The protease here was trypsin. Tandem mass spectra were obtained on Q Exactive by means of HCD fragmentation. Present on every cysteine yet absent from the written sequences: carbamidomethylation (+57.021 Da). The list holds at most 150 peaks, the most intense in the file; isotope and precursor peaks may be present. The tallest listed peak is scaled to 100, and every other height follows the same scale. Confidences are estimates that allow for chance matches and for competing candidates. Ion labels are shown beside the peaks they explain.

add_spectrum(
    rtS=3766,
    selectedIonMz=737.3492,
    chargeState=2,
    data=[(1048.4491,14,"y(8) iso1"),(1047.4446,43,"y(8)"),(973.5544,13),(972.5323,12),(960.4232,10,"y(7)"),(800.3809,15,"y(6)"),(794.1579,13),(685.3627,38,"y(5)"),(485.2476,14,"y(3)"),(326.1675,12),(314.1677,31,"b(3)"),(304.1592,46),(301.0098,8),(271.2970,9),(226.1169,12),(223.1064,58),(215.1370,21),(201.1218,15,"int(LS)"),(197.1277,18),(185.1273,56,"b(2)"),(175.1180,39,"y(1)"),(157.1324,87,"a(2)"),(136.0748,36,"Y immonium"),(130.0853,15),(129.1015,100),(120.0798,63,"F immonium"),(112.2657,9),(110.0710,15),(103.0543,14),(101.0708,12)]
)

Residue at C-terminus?
Arginine, symbol R.

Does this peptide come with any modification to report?
Nope.

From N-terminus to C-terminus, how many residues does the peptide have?
Residue count: 12.

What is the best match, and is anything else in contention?
ALELSCDTVFYR
P(correct): 99%

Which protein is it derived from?
Penicillin binding protein (pbp2, Q9L1G9), residues 408 to 419.

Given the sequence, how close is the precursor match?
The m/z calculates to 737.3558, so the error is -8.9 ppm.

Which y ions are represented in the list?
y1, y3, y5, y6, y7 and y8.